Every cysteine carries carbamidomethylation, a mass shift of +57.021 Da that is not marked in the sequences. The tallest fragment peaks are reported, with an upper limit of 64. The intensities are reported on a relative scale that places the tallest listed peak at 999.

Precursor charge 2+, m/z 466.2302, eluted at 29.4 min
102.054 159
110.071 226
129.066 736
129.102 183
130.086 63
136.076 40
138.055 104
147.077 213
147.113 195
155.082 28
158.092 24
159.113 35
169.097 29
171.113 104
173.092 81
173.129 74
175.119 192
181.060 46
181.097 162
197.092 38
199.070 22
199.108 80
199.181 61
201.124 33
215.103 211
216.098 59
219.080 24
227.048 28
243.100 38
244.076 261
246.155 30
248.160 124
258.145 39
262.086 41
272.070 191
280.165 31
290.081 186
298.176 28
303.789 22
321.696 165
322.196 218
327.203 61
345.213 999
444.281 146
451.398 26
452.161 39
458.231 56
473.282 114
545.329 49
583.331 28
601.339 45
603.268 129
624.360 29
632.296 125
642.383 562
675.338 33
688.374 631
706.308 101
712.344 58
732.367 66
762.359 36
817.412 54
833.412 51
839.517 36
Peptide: ECPTVPTK
ID confidence: confident
PTMs: only the fixed ones
Chemical formula: C39H66N10O14S
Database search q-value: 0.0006
Order not fixed by the main ion series: E1-C2
Interpreted peaks:
102.054 159 a1
110.071 226 unassigned
129.066 736 unassigned
129.102 183 y1-H2O
130.086 63 y1-NH3
136.076 40 unassigned
138.055 104 unassigned
147.077 213 unassigned
147.113 195 y1
155.082 28 unassigned
158.092 24 unassigned
159.113 35 unassigned
169.097 29 unassigned
171.113 104 unassigned
173.092 81 unassigned
173.129 74 unassigned
175.119 192 unassigned
181.060 46 unassigned
181.097 162 unassigned
197.092 38 unassigned
199.070 22 unassigned
199.108 80 unassigned
199.181 61 unassigned
201.124 33 unassigned
215.103 211 unassigned
216.098 59 unassigned
219.080 24 unassigned
227.048 28 unassigned
243.100 38 unassigned
244.076 261 unassigned
246.155 30 unassigned
248.160 124 y2
258.145 39 unassigned
262.086 41 a2
272.070 191 b2-H2O
280.165 31 internal PTV-H2O
290.081 186 b2
298.176 28 internal PTV
303.789 22 unassigned
321.696 165 y6^2
322.196 218 unassigned
327.203 61 y3-H2O
345.213 999 y3
444.281 146 y4
451.398 26 unassigned
452.161 39 unassigned
458.231 56 unassigned
473.282 114 unassigned
545.329 49 y5
583.331 28 unassigned
601.339 45 unassigned
603.268 129 unassigned
624.360 29 unassigned
632.296 125 unassigned
642.383 562 y6
675.338 33 unassigned
688.374 631 unassigned
706.308 101 unassigned
712.344 58 unassigned
732.367 66 unassigned
762.359 36 unassigned
817.412 54 unassigned
833.412 51 unassigned
839.517 36 unassigned

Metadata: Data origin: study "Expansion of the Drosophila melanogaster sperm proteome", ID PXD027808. Sample: Drosophila melanogaster. Conditions of this sample: strain: w1118; material: sperm from seminal vesicles; time: 7 days old; medium: cornmeal medium. Protease for the digest: trypsin. The data come from Q Exactive.